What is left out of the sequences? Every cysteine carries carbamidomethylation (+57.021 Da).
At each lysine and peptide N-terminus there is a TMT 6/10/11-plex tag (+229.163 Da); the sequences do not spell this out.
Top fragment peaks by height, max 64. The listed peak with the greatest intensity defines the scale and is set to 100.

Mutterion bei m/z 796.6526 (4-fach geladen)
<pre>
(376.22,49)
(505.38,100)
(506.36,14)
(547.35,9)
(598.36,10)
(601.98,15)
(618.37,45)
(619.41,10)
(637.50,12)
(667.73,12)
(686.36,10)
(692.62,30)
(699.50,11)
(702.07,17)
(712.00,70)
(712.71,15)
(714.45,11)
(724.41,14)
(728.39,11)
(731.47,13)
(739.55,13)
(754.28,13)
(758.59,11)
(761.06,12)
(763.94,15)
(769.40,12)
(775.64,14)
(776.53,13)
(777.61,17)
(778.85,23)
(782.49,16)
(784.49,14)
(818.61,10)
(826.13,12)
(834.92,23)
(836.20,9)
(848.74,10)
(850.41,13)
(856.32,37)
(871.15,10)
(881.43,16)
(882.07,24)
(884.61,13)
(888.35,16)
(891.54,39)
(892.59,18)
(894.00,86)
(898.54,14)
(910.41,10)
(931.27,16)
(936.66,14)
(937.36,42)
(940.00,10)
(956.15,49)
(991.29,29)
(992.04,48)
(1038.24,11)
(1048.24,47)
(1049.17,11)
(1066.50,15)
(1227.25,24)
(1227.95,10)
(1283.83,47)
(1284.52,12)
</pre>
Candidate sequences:
1. TTCTMLEEQVMDLEALNDELLEK	99%
Modifications: only the fixed ones | Elemental formula: C129[13C]8H229N29[15N]2O48S3 | Monoisotopic mass: 3182.5802 Da | Mass error: +0.3 ppm | Matched intensity: 50% | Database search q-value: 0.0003 | Source protein: Citron Rho-interacting kinase (CIT, O14578) | Organism: Homo sapiens | Order not fixed by the main ion series: T1-L6, E8-Q9, N17-E19
Assignments: 376.22 is y1; 505.38 is y2; 618.37 is y3; 731.47 is y4; 601.98 is y8^2+; 637.50 is y9^2+; 702.07 is y10^2+; 758.59 is y11^2+; 881.43 is y13^2+; 931.27 is y14^2+; 937.36 is b6; 1066.50 is b7; 712.00 is b10^2+; 777.61 is b11^2+; 834.92 is b12^2+; 891.54 is b13^2+; 956.15 is b14^2+; 1048.24 is b16^2+; 1227.25 is b19^2+; 1283.83 is b20^2+; 714.45 is y4-NH3; 506.36 is y2 iso1; 619.41 is y3 iso1

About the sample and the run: Species: Homo sapiens. Sample conditions: fraction: 18. enzyme=trypsin. Run on Orbitrap Fusion Lumos, fragmented with CID. Fragments were measured at unit resolution, so match them within 0.5 m/z.